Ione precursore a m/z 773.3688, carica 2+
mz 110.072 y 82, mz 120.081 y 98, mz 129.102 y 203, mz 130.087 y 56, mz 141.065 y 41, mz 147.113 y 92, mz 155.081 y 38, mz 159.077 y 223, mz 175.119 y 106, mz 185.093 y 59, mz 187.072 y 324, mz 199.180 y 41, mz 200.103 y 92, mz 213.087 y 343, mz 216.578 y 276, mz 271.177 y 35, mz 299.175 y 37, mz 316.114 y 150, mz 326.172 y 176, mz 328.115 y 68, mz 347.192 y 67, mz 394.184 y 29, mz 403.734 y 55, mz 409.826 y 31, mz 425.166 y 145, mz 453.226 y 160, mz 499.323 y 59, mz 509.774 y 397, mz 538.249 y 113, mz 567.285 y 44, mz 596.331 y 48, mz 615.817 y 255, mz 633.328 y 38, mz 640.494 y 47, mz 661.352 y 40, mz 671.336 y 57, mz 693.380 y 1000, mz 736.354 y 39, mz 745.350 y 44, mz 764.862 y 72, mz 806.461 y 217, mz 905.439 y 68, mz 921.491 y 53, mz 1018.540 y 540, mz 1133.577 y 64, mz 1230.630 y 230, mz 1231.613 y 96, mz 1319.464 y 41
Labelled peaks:
110.072	Imm-H
155.081	internal PG
159.077	a2
175.119	y1
185.093	internal PD-28
187.072	b2
213.087	internal PD
316.114	b3
326.172	internal PDL
328.115	internal DPD
347.192	y7^2
403.734	y8^2
425.166	internal PDPD
509.774	y10^2
538.249	internal PDPDL
567.285	y11^2
596.331	y6
615.817	y12^2
671.336	y13-18^2
693.380	y7
764.862	p-17^2
806.461	y8
921.491	y9
1018.540	y10
1133.577	y11
1230.630	y12
Rank 1: DAEPDPDLPGGGLHR
Chance of being right: 99%
Modified residues: none
Chemical formula: C65H100N20O24
Calculated monoisotopic mass: 1544.7219 Da
Bonds covered: 9 of 14
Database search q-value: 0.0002
Neutral mass: 1544.723 Da

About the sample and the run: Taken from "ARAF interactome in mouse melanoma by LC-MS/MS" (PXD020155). Sample species: Mus musculus. The digestion used trypsin. Fragmentation by HCD; spectra measured on Q Exactive HF-X.